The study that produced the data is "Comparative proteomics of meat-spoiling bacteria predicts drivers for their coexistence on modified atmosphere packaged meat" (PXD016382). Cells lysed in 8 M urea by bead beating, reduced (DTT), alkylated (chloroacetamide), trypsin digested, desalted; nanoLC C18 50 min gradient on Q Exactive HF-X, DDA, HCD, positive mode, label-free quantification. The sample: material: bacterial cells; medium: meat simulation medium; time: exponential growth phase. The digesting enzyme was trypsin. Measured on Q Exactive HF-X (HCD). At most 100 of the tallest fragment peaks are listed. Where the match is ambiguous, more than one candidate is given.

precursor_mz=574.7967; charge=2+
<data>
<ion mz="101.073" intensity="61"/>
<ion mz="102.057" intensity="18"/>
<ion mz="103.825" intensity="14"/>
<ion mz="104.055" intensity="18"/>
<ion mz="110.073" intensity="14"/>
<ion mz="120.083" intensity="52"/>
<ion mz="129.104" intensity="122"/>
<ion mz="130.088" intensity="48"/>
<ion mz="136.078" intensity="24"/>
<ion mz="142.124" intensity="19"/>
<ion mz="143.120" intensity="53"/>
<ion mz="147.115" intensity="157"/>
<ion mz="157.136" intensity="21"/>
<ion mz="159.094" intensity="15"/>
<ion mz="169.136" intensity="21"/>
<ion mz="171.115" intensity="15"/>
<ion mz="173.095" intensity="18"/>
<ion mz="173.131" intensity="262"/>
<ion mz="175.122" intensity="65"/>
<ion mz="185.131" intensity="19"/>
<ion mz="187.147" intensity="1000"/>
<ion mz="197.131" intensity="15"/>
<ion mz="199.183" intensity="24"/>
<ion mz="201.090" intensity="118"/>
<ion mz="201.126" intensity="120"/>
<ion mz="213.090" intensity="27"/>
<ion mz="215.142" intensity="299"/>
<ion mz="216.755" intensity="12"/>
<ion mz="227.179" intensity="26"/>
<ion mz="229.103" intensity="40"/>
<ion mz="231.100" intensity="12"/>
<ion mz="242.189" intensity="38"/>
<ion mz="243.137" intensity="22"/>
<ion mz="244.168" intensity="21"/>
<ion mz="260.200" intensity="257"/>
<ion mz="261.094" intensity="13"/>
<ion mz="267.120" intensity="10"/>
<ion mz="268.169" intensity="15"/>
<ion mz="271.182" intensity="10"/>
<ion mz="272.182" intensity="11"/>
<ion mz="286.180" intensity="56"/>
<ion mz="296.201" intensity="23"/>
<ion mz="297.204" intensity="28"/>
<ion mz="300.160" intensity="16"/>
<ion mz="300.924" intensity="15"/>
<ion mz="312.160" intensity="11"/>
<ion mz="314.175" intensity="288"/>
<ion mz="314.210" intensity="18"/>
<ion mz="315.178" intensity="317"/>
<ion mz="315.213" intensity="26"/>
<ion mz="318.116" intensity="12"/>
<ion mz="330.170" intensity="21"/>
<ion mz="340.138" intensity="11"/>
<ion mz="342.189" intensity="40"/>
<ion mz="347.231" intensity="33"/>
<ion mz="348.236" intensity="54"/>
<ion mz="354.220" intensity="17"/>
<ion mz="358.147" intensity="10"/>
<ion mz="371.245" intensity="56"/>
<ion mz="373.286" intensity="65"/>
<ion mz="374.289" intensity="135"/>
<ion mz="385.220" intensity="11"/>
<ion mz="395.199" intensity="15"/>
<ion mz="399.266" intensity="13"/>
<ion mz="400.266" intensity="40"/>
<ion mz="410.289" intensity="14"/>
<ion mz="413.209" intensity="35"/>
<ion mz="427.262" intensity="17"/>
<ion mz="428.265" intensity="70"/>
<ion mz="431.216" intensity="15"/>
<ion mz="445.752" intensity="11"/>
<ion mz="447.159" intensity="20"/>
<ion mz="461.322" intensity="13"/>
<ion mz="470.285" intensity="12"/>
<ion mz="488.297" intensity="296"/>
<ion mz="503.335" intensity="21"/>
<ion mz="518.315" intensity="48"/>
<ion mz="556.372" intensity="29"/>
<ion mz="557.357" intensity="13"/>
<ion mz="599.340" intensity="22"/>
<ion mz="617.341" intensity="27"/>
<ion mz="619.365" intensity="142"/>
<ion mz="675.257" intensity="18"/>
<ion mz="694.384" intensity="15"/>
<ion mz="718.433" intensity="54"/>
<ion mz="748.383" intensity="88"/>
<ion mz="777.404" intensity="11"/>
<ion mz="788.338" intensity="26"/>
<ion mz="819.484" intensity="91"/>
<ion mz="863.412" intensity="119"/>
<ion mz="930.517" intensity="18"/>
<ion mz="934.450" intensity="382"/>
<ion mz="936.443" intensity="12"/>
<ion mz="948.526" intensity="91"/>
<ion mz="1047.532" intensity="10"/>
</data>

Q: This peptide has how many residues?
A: A total of 10 residues.

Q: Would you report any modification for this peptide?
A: No reportable modification.

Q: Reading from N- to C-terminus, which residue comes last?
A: Lysine [K].

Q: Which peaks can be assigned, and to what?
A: imm(E) = 102.057 | imm(M) = 104.055 | y1-H2O = 129.104 | y1-NH3 = 130.088 | y1 = 147.115 | int. LA-CO = 157.136 | int. LA = 185.131 | a2 = 187.147 | b2-H2O = 197.131 | b2 = 215.142 | int. PM = 229.103 | y2-H2O = 242.189 | y2 = 260.200 | int. ME = 261.094 | b3-H2O = 268.169 | b3 = 286.180 | int. LAD = 300.160 | int. ADM = 318.116 | int. MEP-H2O = 340.138 | int. PML = 342.189 | int. MEP = 358.147 | int. ADME = 447.159 | y4-H2O = 470.285 | y4 = 488.297 | y5 = 617.341 | y6 = 748.383 | y7 = 863.412 | y8 = 934.450 | y9 = 1047.532

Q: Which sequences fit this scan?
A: TLADMEPMLK 0.99

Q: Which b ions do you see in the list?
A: b2 and b3.